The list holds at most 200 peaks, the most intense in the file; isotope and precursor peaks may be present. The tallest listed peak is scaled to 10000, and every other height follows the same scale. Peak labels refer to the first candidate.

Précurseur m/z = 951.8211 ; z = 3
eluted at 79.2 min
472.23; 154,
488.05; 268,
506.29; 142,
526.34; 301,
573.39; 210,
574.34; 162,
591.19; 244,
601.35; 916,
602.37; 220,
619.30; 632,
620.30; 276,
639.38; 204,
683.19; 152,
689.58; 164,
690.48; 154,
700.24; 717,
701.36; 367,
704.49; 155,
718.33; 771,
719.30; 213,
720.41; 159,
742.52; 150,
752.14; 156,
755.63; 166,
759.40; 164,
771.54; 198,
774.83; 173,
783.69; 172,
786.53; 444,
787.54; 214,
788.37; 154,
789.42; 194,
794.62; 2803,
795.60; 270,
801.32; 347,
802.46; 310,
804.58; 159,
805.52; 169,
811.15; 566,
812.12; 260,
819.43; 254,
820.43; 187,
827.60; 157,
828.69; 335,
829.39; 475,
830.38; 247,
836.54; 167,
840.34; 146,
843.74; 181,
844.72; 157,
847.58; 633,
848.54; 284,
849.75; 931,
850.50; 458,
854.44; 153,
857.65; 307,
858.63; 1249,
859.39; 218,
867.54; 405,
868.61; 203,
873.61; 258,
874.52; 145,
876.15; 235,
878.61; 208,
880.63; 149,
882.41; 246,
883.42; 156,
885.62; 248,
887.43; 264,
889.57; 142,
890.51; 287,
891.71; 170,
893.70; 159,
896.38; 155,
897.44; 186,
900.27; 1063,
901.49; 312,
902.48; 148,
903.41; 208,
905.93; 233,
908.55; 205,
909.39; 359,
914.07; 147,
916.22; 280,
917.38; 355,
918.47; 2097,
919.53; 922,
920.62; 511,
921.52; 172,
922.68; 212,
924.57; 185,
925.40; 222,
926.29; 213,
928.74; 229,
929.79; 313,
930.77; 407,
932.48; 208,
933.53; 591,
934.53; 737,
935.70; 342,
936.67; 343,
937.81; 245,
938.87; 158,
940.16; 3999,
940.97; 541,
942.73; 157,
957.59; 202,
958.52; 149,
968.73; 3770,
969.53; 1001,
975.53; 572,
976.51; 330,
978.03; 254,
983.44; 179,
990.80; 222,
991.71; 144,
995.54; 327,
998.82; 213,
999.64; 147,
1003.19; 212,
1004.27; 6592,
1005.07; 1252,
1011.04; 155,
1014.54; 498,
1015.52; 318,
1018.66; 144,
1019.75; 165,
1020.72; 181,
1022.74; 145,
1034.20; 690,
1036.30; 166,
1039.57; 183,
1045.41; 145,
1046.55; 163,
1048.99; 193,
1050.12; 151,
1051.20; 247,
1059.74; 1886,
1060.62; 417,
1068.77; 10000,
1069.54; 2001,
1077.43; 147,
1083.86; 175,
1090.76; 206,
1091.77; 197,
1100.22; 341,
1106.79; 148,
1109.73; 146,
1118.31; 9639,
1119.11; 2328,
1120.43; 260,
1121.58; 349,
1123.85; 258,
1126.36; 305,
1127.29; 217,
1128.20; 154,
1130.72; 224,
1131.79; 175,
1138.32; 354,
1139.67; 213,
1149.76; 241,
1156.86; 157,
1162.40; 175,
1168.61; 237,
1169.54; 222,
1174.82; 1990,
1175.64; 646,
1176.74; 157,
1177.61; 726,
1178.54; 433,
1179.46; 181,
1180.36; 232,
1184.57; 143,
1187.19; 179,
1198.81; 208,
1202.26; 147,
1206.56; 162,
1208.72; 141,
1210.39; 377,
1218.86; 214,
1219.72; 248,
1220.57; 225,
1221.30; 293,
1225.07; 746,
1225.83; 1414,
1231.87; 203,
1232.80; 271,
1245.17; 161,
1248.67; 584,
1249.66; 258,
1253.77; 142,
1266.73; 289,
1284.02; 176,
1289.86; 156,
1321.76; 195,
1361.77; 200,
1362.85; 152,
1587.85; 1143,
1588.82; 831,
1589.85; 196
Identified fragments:
y4: 526.34
y5 +L: 639.38
y7 +EV: 867.54
y8 +F: 1014.54
y9 +Y: 1177.61
y13: 1587.85
y14++ +Q: 858.63
y15++ +Y: 940.16
y16++ +G: 968.73
y17++ +A: 1004.27
y18++ +E: 1068.77
y19++ +V: 1118.31
y20++ +L: 1174.82
b6: 619.30
b7 +V: 718.33
b9 +EA: 918.47
b10 +G: 975.53
b12 +YQ: 1266.73
y18-H2O++: 1059.74
b6-H2O: 601.35
b9-H2O: 900.27
y13++ or b15-H2O++: 794.62
b6-H2O iso1: 602.37
b6 iso1: 620.30
b7 iso1: 719.30
y7 iso1: 868.61
b9 iso1: 919.53
b10 iso1: 976.51
y8 iso1: 1015.52
y9 iso1: 1178.54
y13 iso1: 1588.82
Best hit: AGFETLVEAGYQPELAYFEVLHELK
Est. probability: 99%
Mods: none
Elemental formula: C134H197N29O40
Calculated mass: 2852.4273 Da
Share of listed intensity explained: 53%
Bond coverage: 13 of 24
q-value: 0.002
Protein match: Ketol-acid reductoisomerase (NADP(+)) (ilvC, A0A7W7ZFN7)
Position in protein: 209-233
Observed mass: 2852.441 Da

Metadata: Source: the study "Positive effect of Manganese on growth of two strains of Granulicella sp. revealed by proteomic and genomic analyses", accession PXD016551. Taxonomy: Granulicella sp. Experimental condition: strain: 5B5; genome: CP046444; material: cells (cytosolic protein extract); time: day 4 of growth; medium: PSYL5 medium. Digest: trypsin. For these measurements the instrument was LTQ Orbitrap Velos and fragmentation was done by CID. Low-resolution MS/MS; allow 0.5 m/z on fragment masses.